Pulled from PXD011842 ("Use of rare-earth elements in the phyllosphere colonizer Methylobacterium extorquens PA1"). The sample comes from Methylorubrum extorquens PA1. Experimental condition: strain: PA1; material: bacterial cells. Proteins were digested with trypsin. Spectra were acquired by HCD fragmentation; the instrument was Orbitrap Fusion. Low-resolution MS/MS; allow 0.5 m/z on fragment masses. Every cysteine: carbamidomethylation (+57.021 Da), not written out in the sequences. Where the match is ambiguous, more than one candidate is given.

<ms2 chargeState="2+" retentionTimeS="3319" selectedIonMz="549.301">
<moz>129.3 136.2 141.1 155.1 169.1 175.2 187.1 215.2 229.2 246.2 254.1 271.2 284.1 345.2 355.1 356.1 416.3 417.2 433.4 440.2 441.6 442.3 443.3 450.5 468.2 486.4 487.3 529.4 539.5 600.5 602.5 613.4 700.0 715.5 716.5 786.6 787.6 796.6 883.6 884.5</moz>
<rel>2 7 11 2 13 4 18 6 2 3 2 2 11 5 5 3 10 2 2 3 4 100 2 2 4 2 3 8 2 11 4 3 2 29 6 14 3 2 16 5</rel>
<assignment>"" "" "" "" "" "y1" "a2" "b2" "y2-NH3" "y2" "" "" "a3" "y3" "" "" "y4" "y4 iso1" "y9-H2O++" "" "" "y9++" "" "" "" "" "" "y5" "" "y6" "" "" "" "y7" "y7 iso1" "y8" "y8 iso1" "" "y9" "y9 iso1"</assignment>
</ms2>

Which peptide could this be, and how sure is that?
DVPADALAVAR (very high, 99%)

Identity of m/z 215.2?
m/z 215.2: b2, the first 2 residues (DV), charge 1+.